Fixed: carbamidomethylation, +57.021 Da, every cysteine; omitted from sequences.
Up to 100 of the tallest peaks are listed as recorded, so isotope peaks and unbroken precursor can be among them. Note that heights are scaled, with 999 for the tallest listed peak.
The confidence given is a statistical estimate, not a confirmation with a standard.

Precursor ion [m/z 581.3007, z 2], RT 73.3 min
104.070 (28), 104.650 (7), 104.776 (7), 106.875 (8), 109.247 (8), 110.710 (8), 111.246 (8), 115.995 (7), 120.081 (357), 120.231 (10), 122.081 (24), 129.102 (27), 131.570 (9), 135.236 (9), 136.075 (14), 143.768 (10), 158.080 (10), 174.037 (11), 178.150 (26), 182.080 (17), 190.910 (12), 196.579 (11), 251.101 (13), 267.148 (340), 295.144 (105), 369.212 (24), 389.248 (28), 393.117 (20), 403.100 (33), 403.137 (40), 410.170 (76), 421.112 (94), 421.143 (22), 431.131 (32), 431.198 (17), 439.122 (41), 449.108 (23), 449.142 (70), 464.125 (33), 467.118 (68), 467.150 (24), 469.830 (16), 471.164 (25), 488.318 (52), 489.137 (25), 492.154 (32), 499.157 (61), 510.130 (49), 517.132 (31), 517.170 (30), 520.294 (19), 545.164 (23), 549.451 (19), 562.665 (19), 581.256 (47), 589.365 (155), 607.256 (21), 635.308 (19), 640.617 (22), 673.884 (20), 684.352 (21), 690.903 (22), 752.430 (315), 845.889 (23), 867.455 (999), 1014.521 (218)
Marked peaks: {"182.08": "y1", "1014.52": "y8", "295.14": "b2", "867.46": "b7", "267.15": "a2", "120.08": "imm F", "136.08": "imm Y"}
Candidates: {"FFPFSIQLY": "25%", "FFPAIYKEF": "10%", "none of these": "65%"}
Another sequence also explains some of the peaks.

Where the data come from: Sample organism: Homo sapiens. Immunopeptidomics of the Jurkat T-cell leukemia line, in which HLA class I peptides were isolated after cell lysis with different detergents at concentrations above or below their critical micelle concentration. The data serve to test a computational pipeline that refines peptide-spectrum assignment using the HLA allele binding specificities of the cell line. Recorded for this sample: strain: Jurkat; material: cells; health: T-cell acute lymphoblastic leukemia; treatment: lysis with sodium deoxycholate; dose: 0.25% (w/v); extract: HLA class I immunoprecipitation (W6/32); fraction: pooled odd fractions. The samples were not digested with a protease. MS instrument: Orbitrap Fusion Lumos.